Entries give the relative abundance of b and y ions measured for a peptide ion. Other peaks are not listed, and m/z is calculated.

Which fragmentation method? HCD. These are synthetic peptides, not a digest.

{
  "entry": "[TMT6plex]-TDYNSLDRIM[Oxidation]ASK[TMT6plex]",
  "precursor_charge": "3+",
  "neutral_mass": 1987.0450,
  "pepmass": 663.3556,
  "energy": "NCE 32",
  "Mz": [331.218, 376.276, 446.245, 463.308, 475.786, 534.345, 597.801, 609.308, 633.358, 681.380, 723.351, 771.911, 810.383, 923.467, 1038.494],
  "rel": [17, 33, 100, 33, 83, 50, 50, 17, 17, 33, 33, 67, 33, 17, 67],
  "ion": ["b1", "y1", "b2", "y2", "y6^2", "y3", "b8^2", "b3", "y9^2", "y4", "b4", "y11^2", "b5", "b6", "b7"]
}

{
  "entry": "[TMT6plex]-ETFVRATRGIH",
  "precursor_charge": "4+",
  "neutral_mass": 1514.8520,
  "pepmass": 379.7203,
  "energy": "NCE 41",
  "Mz": [156.077, 269.161, 326.182, 327.688, 359.213, 386.556, 397.566, 416.573, 431.753, 454.268, 455.272, 460.260, 467.271, 482.283, 517.795, 528.807, 579.331, 583.331, 607.329, 624.357, 654.368, 706.397],
  "rel": [100, 4, 4, 3, 43, 1, 26, 5, 5, 3, 3, 35, 1, 2, 4, 2, 8, 2, 9, 3, 5, 2],
  "ion": ["y1", "y2", "y3", "y6^2", "b1", "y10^3", "b8^3", "b9^3", "b5^2", "b10^3", "y8^2", "b2", "b6^2", "y4", "b7^2", "y9^2", "y10^2", "y5", "b3", "b9^2", "y6", "b4"]
}

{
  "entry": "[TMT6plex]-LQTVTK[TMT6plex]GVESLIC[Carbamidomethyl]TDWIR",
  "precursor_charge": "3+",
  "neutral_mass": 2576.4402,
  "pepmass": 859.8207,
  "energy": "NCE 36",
  "Mz": [175.119, 343.254, 471.313, 474.282, 565.371, 572.361, 593.882, 643.416, 671.429, 690.357, 707.937, 751.453, 772.477, 807.995, 850.388, 864.537, 903.493, 944.553, 954.017, 963.472, 1003.551, 1052.590, 1054.075, 1076.556, 1118.104, 1145.630, 1163.588, 1202.172, 1292.630, 1448.720],
  "rel": [35, 29, 24, 88, 24, 18, 18, 24, 18, 6, 41, 35, 12, 47, 24, 47, 12, 12, 18, 18, 12, 100, 24, 12, 35, 6, 29, 24, 18, 24],
  "ion": ["y1", "b1", "b2", "y3", "b6^2", "b3", "b7^2", "b8^2", "b4", "y5", "b9^2", "b10^2", "b5", "b11^2", "y6", "b12^2", "y13^2", "b13^2", "y14^2", "y7", "y15^2", "b15^2", "y16^2", "y8", "y17^2", "b16^2", "y9", "b17^2", "y10", "y12"]
}

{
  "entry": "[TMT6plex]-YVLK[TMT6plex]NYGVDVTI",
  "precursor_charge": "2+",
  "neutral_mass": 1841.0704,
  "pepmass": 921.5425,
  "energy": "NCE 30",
  "Mz": [233.150, 393.234, 492.302, 605.386, 620.379, 648.889, 698.424, 755.937, 805.471, 855.995, 962.644, 1076.687, 1237.699, 1350.783],
  "rel": [4, 6, 5, 3, 7, 9, 17, 100, 43, 28, 2, 1, 1, 1],
  "ion": ["y2", "b1", "b2", "b3", "b6^2", "b7^2", "b8^2", "b9^2", "b10^2", "b11^2", "b4", "b5", "y9", "y10"]
}

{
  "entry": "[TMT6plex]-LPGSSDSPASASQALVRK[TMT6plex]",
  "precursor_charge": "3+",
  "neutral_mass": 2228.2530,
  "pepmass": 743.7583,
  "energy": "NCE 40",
  "Mz": [266.692, 343.254, 376.276, 440.307, 472.316, 497.328, 515.832, 532.377, 551.351, 584.361, 594.867, 630.385, 631.445, 671.393, 678.912, 722.428, 779.941, 786.419, 815.566, 823.457, 866.973, 873.452, 895.484, 944.010, 1030.657, 1041.541, 1101.694, 1188.726, 1259.763, 1356.816, 1443.848, 1732.939],
  "rel": [2, 100, 68, 3, 3, 7, 6, 6, 5, 10, 7, 5, 4, 8, 36, 49, 5, 26, 7, 8, 10, 23, 17, 84, 15, 4, 12, 19, 11, 37, 13, 7],
  "ion": ["y2^2", "b1", "y1", "b2", "y6^2", "b3", "y7^2", "y2", "y8^2", "b4", "y9^2", "y10^2", "y3", "b5", "y11^2", "y12^2", "y13^2", "b6", "y5", "y14^2", "y15^2", "b7", "y16^2", "y17^2", "y7", "b9", "y8", "y9", "y10", "y11", "y12", "y15"]
}

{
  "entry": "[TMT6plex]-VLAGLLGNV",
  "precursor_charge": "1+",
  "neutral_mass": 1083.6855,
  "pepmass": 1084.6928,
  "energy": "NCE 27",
  "Mz": [289.151, 329.239, 402.235, 442.323, 513.360, 515.319, 570.381, 572.340, 643.377, 683.465, 756.461, 796.549, 853.571, 967.614],
  "rel": [1, 30, 4, 43, 58, 1, 35, 2, 4, 97, 12, 100, 33, 35],
  "ion": ["y3", "b1", "y4", "b2", "b3", "y5", "b4", "y6", "y7", "b5", "y8", "b6", "b7", "b8"]
}

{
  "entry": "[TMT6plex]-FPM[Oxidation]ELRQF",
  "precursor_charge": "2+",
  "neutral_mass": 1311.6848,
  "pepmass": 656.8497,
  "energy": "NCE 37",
  "Mz": [166.086, 294.145, 377.239, 450.246, 468.734, 474.291, 510.281, 563.330, 574.310, 621.327, 692.373, 750.369, 839.408, 863.453, 936.461],
  "rel": [4, 7, 100, 5, 2, 3, 11, 57, 2, 5, 8, 16, 2, 2, 13],
  "ion": ["y1", "y2", "b1", "y3", "y7^2", "b2", "b6^2", "y4", "b7^2", "b3", "y5", "b4", "y6", "b5", "y7"]
}

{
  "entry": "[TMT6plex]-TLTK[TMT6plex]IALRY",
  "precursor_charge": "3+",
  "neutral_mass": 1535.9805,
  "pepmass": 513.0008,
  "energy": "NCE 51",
  "Mz": [182.081, 331.218, 338.182, 444.302, 451.807, 508.349, 543.868, 545.350, 547.350, 600.410, 635.388, 902.608],
  "rel": [5, 67, 10, 45, 100, 28, 12, 38, 4, 8, 12, 4],
  "ion": ["y1", "b1", "y2", "b2", "b4^2", "b5^2", "b6^2", "b3", "y7^2", "b7^2", "y5", "b4"]
}

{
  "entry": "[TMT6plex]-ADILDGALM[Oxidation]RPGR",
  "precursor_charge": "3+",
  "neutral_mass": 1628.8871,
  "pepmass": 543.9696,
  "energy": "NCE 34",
  "Mz": [175.119, 243.151, 301.207, 329.193, 416.234, 437.240, 485.294, 529.318, 551.295, 607.837, 632.330, 642.402, 651.358, 728.395, 757.429, 814.451, 873.472, 885.488, 998.572],
  "rel": [11, 3, 5, 23, 35, 100, 3, 39, 23, 13, 2, 13, 5, 10, 74, 15, 2, 13, 2],
  "ion": ["y1", "y4^2", "b1", "y3", "b2", "y8^2", "y4", "b3", "y10^2", "y11^2", "y5", "b4", "b10^2", "b12^2", "b5", "b6", "y8", "b7", "b8"]
}

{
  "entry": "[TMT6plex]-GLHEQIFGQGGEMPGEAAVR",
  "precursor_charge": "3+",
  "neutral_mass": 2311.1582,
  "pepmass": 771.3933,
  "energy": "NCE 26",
  "Mz": [175.119, 269.171, 274.187, 333.692, 345.224, 350.193, 397.722, 400.276, 415.713, 416.262, 454.264, 527.798, 537.335, 545.304, 556.309, 601.285, 602.326, 620.338, 629.796, 648.849, 666.377, 677.359, 699.378, 703.330, 741.881, 759.872, 794.436, 807.401, 830.419, 884.438, 907.520, 948.959, 959.461, 984.478, 1016.483, 1019.996, 1054.588, 1069.531, 1073.504, 1111.610, 1201.563, 1239.668, 1258.584, 1405.653, 1482.754, 1518.737, 1613.794],
  "rel": [6, 3, 2, 9, 2, 10, 100, 4, 4, 6, 81, 33, 10, 2, 23, 3, 5, 44, 3, 27, 12, 15, 76, 6, 62, 1, 16, 28, 28, 1, 20, 3, 8, 3, 20, 1, 11, 3, 58, 9, 10, 3, 36, 23, 2, 3, 2],
  "ion": ["y1", "b3^2", "y2", "b4^2", "y3", "y7^2", "b5^2", "b2", "y8^2", "y4", "b6^2", "b7^2", "b3", "y5", "b8^2", "y12^2", "y6", "b9^2", "y13^2", "b10^2", "b4", "b11^2", "y7", "y14^2", "b12^2", "y15^2", "b5", "b13^2", "y8", "b15^2", "b6", "b16^2", "y9", "b17^2", "y10", "b18^2", "b7", "b19^2", "y11", "b8", "y12", "b9", "y13", "y14", "b12", "y15", "b13"]
}

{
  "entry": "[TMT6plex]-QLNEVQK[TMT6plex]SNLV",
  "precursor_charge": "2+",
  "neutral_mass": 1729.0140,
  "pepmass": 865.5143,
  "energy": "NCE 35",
  "Mz": [231.170, 358.229, 471.313, 585.356, 649.895, 693.411, 714.398, 750.433, 789.503, 806.975, 813.467, 917.562, 941.525, 1016.630, 1145.673, 1259.716, 1372.800],
  "rel": [5, 79, 28, 24, 36, 22, 51, 100, 24, 33, 33, 25, 26, 17, 8, 15, 13],
  "ion": ["y2", "b1", "b2", "b3", "b7^2", "b8^2", "b4", "b9^2", "y5", "b10^2", "b5", "y6", "b6", "y7", "y8", "y9", "y10"]
}

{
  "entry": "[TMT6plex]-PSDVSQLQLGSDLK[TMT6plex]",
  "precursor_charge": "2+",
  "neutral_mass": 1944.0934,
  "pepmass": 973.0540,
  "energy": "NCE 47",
  "Mz": [327.223, 376.276, 414.255, 489.360, 529.282, 604.387, 628.350, 691.419, 715.382, 748.440, 843.441, 861.524, 956.525, 1084.584],
  "rel": [2, 30, 14, 26, 100, 3, 14, 2, 13, 4, 13, 2, 4, 3],
  "ion": ["b1", "y1", "b2", "y2", "b3", "y3", "b4", "y4", "b5", "y5", "b6", "y6", "b7", "b8"]
}